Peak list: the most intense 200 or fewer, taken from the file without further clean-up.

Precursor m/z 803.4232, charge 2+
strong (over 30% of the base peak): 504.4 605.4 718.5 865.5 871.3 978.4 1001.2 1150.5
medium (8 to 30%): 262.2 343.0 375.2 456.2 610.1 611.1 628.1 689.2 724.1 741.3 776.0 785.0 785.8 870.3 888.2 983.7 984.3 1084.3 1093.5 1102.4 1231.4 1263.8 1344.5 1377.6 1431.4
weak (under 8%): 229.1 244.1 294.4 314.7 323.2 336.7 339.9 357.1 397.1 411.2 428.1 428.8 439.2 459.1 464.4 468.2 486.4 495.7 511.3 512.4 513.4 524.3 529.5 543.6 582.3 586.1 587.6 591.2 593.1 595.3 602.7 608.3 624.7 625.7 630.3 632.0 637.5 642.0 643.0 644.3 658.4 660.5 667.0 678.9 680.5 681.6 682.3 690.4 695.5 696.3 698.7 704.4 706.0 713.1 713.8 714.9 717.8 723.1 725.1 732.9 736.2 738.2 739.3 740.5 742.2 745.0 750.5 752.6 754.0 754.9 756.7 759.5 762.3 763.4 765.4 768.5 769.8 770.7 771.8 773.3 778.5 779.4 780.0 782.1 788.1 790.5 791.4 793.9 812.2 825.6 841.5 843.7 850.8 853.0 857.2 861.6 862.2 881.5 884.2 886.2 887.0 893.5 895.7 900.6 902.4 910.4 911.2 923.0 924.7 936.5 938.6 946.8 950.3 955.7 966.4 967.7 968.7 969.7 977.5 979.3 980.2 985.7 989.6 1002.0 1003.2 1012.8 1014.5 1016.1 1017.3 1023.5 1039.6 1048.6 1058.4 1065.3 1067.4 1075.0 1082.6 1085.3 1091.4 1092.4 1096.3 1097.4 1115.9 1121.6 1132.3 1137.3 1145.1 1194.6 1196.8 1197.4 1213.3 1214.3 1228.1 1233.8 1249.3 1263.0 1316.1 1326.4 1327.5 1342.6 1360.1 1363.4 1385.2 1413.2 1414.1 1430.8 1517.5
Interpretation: VENLGDLFITEISR, very high, 99%
Mods: none; Chemical formula: C71H116N18O24; Mass error: -5.7 ppm; Backbone bonds with an ion: 12 of 13; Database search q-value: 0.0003; Measured neutral mass: 1604.832 Da
What each peak is:
1150.5 y10
865.5 y7
605.4 y5
718.5 y6
978.4 y8
871.3 b8-NH3
504.4 y4
1001.2 b9
724.1 b7-NH3
1344.5 b12
689.2 y12++
1093.5 y9
888.2 b8
741.3 b7
984.3 b9-NH3
1231.4 b11
1102.4 b10
262.2 y2
456.2 b4
375.2 y3
1431.4 b13
628.1 b6
1377.6 y12
611.1 b6-NH3
343.0 b3
1263.8 y11
610.1 b6-H2O
870.3 b8-H2O
1327.5 b12-NH3
513.4 b5
428.1 a4
725.1 b7-NH3 M+1
742.2 b7 M+1
979.3 y8 M+1
1002.0 b9 M+1

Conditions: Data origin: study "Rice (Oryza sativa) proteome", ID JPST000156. The origin of the sample is Oryza sativa. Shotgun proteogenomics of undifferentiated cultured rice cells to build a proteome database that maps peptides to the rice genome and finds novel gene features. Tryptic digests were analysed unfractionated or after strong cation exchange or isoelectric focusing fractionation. Conditions of this sample: material: undifferentiated cultured cells; extract: tryptic digest; fraction: IEF fraction 1. Proteins were digested with trypsin. Instrument used: LTQ Orbitrap. Fragment masses are of low resolution, good to about 0.5 m/z.